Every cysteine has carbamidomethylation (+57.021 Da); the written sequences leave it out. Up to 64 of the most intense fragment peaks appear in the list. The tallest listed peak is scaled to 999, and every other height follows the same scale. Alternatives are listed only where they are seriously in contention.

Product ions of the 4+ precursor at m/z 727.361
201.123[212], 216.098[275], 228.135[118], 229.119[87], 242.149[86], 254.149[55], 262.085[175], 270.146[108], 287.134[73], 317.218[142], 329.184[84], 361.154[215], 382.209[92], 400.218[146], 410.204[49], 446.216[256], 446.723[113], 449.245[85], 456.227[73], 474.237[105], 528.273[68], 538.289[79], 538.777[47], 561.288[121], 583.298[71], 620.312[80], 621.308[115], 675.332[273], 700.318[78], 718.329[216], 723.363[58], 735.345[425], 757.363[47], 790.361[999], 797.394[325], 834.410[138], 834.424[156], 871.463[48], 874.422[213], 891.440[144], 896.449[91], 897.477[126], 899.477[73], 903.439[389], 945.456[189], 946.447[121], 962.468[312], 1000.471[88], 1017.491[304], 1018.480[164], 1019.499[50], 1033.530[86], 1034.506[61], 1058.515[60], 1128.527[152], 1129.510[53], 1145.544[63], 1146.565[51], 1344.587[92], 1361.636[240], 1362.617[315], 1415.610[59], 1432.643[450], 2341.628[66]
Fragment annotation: 317.22 -> y3; 561.29 -> y5; 675.33 -> y6; 790.36 -> y7; 903.44 -> y8; 1017.49 -> y9; 1145.54 -> y10; 1361.64 -> y12; 1432.64 -> y13; 262.09 -> b2; 361.15 -> b3; 474.24 -> b4; 621.31 -> b5; 735.35 -> b6; 834.42 -> b7; 891.44 -> b8; 962.47 -> b9; 1000.47 -> y9-NH3; 1128.53 -> y10-NH3; 1344.59 -> y12-NH3; 1415.61 -> y13-NH3; 456.23 -> b4-H2O; 718.33 -> b6-NH3; 874.42 -> b8-NH3; 945.46 -> b9-NH3; 1058.52 -> b10-NH3; 201.12 -> internal LD-CO; 216.10 -> internal SQ; 228.14 -> internal NL; 229.12 -> internal LD; 242.15 -> internal QI; 287.13 -> internal ASQ; 329.18 -> internal SQI; 400.22 -> internal LASQ
First choice: TCVLFNVGALASQIASEQNLDNDEGLK - 99%
Calculated monoisotopic mass: 2905.4128 Da
Matched intensity: 69%
Bond coverage: 17 of 26
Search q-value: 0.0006
Protein: Programmed cell death 6-interacting protein (pdcd6ip, A0A8M2B6D5)
Location: 118-144
Taxon: Danio rerio
Observed mass: 2905.415 Da

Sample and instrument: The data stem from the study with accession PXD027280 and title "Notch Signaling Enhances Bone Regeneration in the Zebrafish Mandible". Material from Danio rerio was analysed. The sample: material: regenerating mandible tissue. The digesting enzyme was trypsin. Measurements were performed with Q Exactive HF as the instrument. Where isotope peaks gave a fragment's charge, it was converted to its singly charged m/z.